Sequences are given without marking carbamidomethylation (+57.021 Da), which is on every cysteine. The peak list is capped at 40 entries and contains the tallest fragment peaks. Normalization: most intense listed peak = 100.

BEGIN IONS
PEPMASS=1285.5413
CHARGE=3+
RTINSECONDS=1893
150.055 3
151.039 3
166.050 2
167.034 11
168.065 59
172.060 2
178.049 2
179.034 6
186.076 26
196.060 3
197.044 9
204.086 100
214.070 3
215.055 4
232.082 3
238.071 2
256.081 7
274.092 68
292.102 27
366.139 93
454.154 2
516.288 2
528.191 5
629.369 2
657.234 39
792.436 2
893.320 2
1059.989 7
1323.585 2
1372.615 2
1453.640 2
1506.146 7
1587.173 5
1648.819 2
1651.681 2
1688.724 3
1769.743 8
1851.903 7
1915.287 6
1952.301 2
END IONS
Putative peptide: QDQCIYNTTYLNVQR plus an N-glycan near 1939 Da; its composition is open (0.90)
Fragment ions:
HexNAc-2H2O oxonium: 168.065
HexNAc-H2O oxonium: 186.076
HexNAc oxonium: 204.086
NeuAc-H2O oxonium: 274.092
NeuAc oxonium: 292.102
HexHexNAc oxonium: 366.139
y4: 516.288
Hex2HexNAc oxonium: 528.191
y5: 629.369
HexHexNAcNeuAc oxonium: 657.234
y6: 792.436
Y1²⁺: 1059.989
Y4²⁺: 1323.585

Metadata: The sample: material: plasma. Digestion enzyme: trypsin. Spectra were acquired by HCD fragmentation.